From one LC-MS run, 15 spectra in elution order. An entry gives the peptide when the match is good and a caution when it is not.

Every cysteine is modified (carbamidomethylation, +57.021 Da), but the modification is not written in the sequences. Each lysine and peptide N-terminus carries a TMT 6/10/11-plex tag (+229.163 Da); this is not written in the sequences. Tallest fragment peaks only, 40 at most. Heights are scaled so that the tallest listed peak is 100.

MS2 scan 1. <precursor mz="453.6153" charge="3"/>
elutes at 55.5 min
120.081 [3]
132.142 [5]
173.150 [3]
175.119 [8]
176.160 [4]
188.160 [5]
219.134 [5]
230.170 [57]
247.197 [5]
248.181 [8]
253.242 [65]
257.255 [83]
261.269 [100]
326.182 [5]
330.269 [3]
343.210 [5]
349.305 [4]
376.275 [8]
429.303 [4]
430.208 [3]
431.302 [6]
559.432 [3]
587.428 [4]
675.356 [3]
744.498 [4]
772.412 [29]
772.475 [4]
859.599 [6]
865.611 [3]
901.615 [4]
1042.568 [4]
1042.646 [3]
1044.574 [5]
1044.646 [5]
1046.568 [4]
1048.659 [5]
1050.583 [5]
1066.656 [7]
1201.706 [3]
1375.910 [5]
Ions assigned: {"175.119": "y1 +R", "343.210": "y3 +PA", "675.356": "y6 +GFQ", "772.412": "y7 +P", "587.428": "b1 +K", "326.182": "y3-NH3", "559.432": "a1", "120.081": "Imm-F", "230.170": "intact tag"}
Candidate: KPGFQPAR (very likely)

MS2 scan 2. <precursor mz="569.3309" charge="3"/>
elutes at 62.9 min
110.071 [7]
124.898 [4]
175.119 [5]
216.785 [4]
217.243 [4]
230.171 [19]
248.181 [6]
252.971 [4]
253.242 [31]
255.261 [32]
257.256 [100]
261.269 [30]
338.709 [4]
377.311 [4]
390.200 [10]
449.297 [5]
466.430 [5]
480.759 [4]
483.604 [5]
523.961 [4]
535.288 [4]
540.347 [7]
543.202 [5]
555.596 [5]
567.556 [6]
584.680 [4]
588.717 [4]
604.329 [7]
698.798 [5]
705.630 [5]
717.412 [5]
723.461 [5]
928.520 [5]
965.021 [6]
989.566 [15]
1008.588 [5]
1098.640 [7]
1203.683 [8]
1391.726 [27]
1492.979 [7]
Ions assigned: {"175.119": "y1 +R", "989.566": "y6", "1203.683": "y8 +TI", "390.200": "b1 +C", "604.329": "b3 +IT", "717.412": "b4 +I", "928.520": "b6-H2O", "230.171": "intact tag"}
Candidate: CITITQNNKR (very likely)

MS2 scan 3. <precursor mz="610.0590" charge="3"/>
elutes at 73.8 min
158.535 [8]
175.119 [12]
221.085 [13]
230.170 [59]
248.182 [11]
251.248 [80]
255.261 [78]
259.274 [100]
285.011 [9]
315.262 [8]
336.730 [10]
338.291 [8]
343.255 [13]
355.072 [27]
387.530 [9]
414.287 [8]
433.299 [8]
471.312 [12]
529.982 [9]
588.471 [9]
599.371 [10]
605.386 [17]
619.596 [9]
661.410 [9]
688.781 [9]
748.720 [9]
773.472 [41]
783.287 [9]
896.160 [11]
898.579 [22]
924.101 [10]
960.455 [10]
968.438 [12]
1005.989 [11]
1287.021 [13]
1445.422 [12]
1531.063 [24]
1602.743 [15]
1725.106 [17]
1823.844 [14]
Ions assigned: {"605.386": "y3 +TQK", "773.472": "y5 +PA", "343.255": "b1 +I", "471.312": "b2 +Q", "599.371": "b3 +Q", "315.262": "a1", "230.170": "intact tag"}
Candidate: IQQVKPATQK (very likely)

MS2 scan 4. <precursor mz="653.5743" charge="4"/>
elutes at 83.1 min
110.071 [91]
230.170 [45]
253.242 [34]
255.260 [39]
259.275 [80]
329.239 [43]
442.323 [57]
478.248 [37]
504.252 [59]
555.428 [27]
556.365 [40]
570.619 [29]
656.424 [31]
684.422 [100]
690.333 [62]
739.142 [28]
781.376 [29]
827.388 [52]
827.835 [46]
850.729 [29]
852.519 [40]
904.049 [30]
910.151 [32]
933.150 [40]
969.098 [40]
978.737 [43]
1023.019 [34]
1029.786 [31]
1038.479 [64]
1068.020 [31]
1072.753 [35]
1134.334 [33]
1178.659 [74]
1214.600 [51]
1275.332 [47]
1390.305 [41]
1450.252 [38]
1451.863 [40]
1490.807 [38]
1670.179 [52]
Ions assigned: {"504.252": "y5", "690.333": "y6 +W", "827.388": "y7 +H", "1038.479": "y9 +PN", "329.239": "b1 +V", "442.323": "b2 +I", "556.365": "b3 +N", "684.422": "b4 +Q", "852.519": "b6 +PA", "110.071": "Imm-H", "230.170": "intact tag"}
Candidate: VINQPAYSHGYNPNHWSQGGR (very likely)

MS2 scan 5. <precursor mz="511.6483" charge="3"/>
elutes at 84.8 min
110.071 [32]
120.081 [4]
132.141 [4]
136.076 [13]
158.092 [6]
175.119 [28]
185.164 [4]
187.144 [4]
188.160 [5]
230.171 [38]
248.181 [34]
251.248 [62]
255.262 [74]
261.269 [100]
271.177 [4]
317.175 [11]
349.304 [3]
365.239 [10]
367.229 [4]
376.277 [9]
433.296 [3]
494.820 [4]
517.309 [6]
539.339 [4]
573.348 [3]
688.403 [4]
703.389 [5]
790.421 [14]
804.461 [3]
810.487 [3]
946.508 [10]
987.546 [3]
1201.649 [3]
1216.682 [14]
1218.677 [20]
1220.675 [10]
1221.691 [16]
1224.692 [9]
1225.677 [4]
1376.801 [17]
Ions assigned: {"175.119": "y1 +R", "517.309": "y4 +QTI", "703.389": "y5 +W", "790.421": "y6 +S", "946.508": "y8 +GV", "158.092": "y1-NH3", "271.177": "y2-NH3", "230.171": "intact tag"}
Candidate: KGVSWQTIR (very likely)

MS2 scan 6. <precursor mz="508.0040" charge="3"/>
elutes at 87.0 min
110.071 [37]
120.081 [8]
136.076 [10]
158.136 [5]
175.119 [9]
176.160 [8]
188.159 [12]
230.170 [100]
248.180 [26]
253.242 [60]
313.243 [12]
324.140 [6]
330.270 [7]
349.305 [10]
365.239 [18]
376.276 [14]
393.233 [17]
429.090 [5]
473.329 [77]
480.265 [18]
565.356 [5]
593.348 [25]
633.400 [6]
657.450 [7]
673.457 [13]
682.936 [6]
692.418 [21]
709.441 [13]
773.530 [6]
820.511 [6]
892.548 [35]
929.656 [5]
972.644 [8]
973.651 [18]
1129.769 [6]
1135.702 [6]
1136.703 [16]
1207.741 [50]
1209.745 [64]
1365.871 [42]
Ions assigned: {"376.276": "y1 +K", "473.329": "y2 +P", "929.656": "y4 +VK", "1129.769": "y6 +SI", "393.233": "b1 +Y", "480.265": "b2 +S", "593.348": "b3 +I", "692.418": "b4 +V", "365.239": "a1", "565.356": "a3", "657.450": "SIVK internal", "136.076": "Imm-Y", "230.170": "intact tag"}
Candidate: YSIVKPK (near certain)

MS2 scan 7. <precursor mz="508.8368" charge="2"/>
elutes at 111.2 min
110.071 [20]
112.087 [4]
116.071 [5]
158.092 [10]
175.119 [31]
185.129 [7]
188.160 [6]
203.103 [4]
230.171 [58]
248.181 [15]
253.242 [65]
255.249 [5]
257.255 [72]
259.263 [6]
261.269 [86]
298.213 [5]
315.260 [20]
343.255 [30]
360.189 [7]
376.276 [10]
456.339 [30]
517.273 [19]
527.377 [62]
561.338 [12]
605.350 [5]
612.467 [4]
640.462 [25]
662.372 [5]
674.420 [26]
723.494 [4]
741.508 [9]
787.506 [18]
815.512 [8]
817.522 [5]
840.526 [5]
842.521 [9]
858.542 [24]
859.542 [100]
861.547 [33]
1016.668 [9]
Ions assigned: {"175.119": "y1 +R", "561.338": "y5", "674.420": "y6 +I", "343.255": "b1 +L", "456.339": "b2 +I", "527.377": "b3 +A", "640.462": "b4 +L", "741.508": "b5 +T", "158.092": "y1-NH3", "360.189": "y3-NH3", "723.494": "b5-H2O", "315.260": "a1", "612.467": "a4", "1016.668": "parent", "298.213": "IAL internal", "112.087": "Imm-R-NH3", "230.171": "intact tag"}
Candidate: LIALTTR (near certain)

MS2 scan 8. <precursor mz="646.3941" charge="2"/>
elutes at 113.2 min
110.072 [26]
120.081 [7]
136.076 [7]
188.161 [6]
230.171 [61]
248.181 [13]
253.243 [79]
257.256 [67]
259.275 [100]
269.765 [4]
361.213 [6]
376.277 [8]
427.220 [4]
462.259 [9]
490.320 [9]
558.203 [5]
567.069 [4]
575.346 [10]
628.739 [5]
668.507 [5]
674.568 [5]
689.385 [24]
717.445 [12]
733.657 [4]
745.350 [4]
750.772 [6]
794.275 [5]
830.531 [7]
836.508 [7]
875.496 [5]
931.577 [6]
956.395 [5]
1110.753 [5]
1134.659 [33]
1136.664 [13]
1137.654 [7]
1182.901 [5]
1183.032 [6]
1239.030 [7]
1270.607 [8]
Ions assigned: {"376.277": "y1 +K", "490.320": "y2 +N", "717.445": "y4 +NI", "830.531": "y5 +L", "931.577": "y6 +T", "361.213": "b1 +M", "462.259": "b2 +T", "575.346": "b3 +L", "689.385": "b4 +N", "230.171": "intact tag"}
Candidate: MTLNINK (very likely)

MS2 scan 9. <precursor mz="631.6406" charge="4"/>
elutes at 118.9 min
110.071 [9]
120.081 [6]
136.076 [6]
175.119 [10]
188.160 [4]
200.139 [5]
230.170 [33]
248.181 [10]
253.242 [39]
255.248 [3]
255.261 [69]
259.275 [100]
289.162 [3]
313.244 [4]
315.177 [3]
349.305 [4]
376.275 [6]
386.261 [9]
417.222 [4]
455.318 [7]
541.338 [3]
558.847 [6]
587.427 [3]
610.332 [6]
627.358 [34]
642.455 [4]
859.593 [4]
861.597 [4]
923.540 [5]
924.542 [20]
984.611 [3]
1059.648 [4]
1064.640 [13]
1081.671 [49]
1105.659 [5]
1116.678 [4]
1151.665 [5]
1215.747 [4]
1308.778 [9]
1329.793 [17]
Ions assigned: {"376.275": "y1 +K", "1308.778": "y7", "1059.648": "b5", "1116.678": "b6 +G", "558.847": "b6²⁺", "1215.747": "b7 +V", "120.081": "Imm-F", "230.170": "intact tag"}
Candidate: IKEVMGVLADFKEK (very likely)

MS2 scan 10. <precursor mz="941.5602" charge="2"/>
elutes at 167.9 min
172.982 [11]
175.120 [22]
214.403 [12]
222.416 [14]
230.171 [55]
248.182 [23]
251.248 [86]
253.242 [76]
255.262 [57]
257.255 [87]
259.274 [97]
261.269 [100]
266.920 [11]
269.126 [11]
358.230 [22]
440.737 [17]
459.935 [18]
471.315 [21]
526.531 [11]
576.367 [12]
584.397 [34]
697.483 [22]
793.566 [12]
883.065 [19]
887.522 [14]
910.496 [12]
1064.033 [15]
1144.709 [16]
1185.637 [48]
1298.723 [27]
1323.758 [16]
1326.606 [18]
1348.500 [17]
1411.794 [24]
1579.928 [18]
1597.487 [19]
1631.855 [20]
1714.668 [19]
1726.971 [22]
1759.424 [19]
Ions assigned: {"175.120": "y1 +R", "1185.637": "y11", "1298.723": "y12 +L", "1411.794": "y13 +L", "358.230": "b1 +Q", "471.315": "b2 +L", "584.397": "b3 +L", "697.483": "b4 +L", "230.171": "intact tag"}
Candidate: QLLLPGNPQGTFLVR (very likely)

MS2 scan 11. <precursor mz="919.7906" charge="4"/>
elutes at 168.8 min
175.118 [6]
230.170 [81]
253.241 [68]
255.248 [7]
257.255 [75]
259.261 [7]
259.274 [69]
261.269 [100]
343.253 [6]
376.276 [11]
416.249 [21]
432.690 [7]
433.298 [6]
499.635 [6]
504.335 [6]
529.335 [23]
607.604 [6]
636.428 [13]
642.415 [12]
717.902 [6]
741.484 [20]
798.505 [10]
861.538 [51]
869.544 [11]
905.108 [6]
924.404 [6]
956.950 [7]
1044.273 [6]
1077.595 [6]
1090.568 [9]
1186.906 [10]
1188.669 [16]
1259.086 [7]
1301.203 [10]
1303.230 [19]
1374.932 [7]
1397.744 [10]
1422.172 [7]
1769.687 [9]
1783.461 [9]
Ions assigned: {"376.276": "y1 +K", "636.428": "y3 +LF", "861.538": "y6 +PGA", "416.249": "b1 +W", "529.335": "b2 +I", "642.415": "b3 +L", "741.484": "b4 +V", "798.505": "b5 +G", "869.544": "b6 +A", "230.170": "intact tag"}
Candidate: WILVGAPTSQDKFQTNVNKPGALFK (very likely)

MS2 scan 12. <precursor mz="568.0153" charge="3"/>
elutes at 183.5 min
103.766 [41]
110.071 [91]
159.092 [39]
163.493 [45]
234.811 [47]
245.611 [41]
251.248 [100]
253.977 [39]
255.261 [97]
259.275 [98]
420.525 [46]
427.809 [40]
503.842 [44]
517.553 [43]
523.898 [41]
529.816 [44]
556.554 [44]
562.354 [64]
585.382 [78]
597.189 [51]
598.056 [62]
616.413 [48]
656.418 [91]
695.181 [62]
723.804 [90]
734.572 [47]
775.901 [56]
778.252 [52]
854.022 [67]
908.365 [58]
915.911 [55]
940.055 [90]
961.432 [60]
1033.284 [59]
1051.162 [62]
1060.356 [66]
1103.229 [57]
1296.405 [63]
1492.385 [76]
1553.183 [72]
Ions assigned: {"562.354": "y2 +WK", "585.382": "b3 +ELL", "656.418": "b4 +A", "159.092": "Imm-W"}
Candidate: ELLAAATGAIWK (very likely)

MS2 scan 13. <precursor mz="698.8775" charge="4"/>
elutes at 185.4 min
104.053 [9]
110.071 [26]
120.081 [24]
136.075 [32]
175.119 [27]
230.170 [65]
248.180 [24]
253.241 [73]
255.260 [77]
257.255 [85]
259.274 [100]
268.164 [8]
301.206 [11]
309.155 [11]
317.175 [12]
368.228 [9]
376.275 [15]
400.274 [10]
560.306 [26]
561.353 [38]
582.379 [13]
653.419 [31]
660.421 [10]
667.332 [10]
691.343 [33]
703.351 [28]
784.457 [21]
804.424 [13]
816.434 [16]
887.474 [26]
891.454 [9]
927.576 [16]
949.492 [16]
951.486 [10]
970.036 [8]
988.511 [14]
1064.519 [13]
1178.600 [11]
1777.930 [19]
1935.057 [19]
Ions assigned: {"376.275": "y1 +K", "561.353": "y3 +GQ", "660.421": "y4 +V", "927.576": "y7 +PGL", "301.206": "b1 +A", "582.379": "b4 +PIA", "653.419": "b5 +A", "784.457": "b6 +M", "104.053": "Imm-M", "136.075": "Imm-Y", "230.170": "intact tag"}
Candidate: APIAAMYSSPGPCYGLPGLVGQK (very likely)

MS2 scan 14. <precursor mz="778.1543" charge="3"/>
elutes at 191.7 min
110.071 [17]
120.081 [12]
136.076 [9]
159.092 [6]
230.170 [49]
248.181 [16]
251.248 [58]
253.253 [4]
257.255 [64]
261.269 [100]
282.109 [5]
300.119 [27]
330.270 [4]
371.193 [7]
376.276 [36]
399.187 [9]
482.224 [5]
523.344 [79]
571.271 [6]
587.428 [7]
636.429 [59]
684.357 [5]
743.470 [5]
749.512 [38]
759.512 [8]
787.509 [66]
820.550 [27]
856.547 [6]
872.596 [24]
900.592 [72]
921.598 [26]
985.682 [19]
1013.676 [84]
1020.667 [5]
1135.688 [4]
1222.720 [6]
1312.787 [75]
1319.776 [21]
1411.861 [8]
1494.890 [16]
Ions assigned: {"376.276": "y1 +K", "523.344": "y2 +F", "636.429": "y3 +I", "749.512": "y4 +L", "820.550": "y5 +A", "921.598": "y6 +T", "1020.667": "y7 +V", "1135.688": "y8 +D", "1222.720": "y9 +S", "1319.776": "y10 +P", "587.428": "b1 +K", "787.509": "b3 +AE", "900.592": "b4 +L", "1013.676": "b5 +L", "1312.787": "b8 +PSD", "1411.861": "b9 +V", "1494.890": "b10-H2O", "759.512": "a3", "872.596": "a4", "985.682": "a5", "282.109": "PSD-H2O internal", "300.119": "PSD internal", "399.187": "PSDV internal", "571.271": "PSDVTA internal", "120.081": "Imm-F", "230.170": "intact tag"}
Candidate: KAELLPSDVTALIFK (near certain)

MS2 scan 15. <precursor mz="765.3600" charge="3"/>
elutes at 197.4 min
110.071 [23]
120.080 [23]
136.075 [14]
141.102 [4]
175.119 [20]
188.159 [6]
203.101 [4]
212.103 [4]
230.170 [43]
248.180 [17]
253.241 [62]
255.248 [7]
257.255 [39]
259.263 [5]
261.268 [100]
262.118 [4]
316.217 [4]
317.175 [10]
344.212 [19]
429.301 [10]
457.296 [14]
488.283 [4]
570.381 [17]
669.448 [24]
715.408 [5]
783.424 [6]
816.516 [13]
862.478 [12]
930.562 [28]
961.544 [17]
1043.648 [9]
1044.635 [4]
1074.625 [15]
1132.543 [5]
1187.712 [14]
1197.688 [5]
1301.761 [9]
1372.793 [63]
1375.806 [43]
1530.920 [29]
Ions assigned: {"175.119": "y1 +R", "783.424": "b5", "1132.543": "b8 +FSD", "120.080": "Imm-F", "136.075": "Imm-Y", "230.170": "intact tag"}
Candidate: LYGGYFSDWVCGGQWNR (toss-up)

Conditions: The sample was obtained from Mytilus galloprovincialis. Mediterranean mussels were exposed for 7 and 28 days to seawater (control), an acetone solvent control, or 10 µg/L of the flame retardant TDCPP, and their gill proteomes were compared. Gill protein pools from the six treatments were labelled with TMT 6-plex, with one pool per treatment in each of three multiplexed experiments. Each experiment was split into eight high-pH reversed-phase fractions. Recorded for this sample: run type: fraction series; material: gills; mixed conditions: control, solvent control (acetone) and TDCPP 10 µg/L at 7 and 28 days; extract: high pH reversed-phase peptide fraction; fraction: fraction 8. Digestion: trypsin. These spectra were measured on LTQ Orbitrap Elite.